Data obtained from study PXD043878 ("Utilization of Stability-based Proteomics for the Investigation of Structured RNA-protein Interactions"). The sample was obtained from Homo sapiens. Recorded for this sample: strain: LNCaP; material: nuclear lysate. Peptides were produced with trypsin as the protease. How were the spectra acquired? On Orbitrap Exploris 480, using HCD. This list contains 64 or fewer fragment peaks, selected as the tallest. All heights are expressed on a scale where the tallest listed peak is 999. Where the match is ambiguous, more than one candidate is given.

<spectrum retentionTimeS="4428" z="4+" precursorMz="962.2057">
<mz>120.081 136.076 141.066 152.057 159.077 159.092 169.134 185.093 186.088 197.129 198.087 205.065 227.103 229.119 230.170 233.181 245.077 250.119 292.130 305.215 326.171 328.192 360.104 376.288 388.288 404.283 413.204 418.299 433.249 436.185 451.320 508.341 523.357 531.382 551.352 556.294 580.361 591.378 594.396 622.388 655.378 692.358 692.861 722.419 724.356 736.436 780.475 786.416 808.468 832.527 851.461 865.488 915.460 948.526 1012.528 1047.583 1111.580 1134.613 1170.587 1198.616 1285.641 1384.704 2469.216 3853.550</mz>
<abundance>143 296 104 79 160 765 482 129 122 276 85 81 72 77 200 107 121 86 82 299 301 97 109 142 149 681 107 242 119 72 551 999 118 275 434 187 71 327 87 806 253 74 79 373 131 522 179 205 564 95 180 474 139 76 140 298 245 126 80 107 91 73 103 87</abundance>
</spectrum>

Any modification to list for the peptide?
Modified: yes (a TMTpro tag on the N-terminus, oxidation on M6, oxidation on M27 and a TMTpro tag on K29).

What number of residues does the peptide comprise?
The peptide is 29 residues long.

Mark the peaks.
y1 +K(+304.21) (451.320), y2 +G (508.341), y3 +M(+15.99) (655.378), y3^2+ (328.192), y4 +M (786.416), y5 +E (915.460), y7 +PV (1111.580), y7^2+ (556.294), y8 +S (1198.616), y9 +W (1384.704), b1 +(+304.21)-V (404.283), b2 +F (551.352), b3 +A (622.388), b4 +W (808.468), b5 +G (865.488), b6 +M(+15.99) (1012.528), b8 +GT (1170.587), y3-CH4SO (591.378), y4-CH4SO (722.419), y5-CH4SO (851.461), y7-CH4SO (1047.583), y8-CH4SO (1134.613), b6-CH4SO (948.526), a1 (376.288), a2 (523.357), a3 (594.396), a4 (780.475), internal GT-H2O (141.066), internal GT (159.077), internal PV-CO (169.134), internal SP (185.093), internal GQ (186.088), internal PV (197.129), internal GM(+15.99) (205.065), internal VE (229.119), internal DE (245.077), internal YQ (292.130), internal PVE (326.171), internal DED (360.104), internal SPVE (413.204), internal GTNY (436.185), imm F (120.081), imm Y (136.076), imm W (159.092), tag ion (305.215)

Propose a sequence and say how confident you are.
(+304.21)-VFAWGM(+15.99)GTNYQLGTGQDEDAWSPVEMM(+15.99)GK(+304.21)
Posterior probability: 0.98
Also possible: none in contention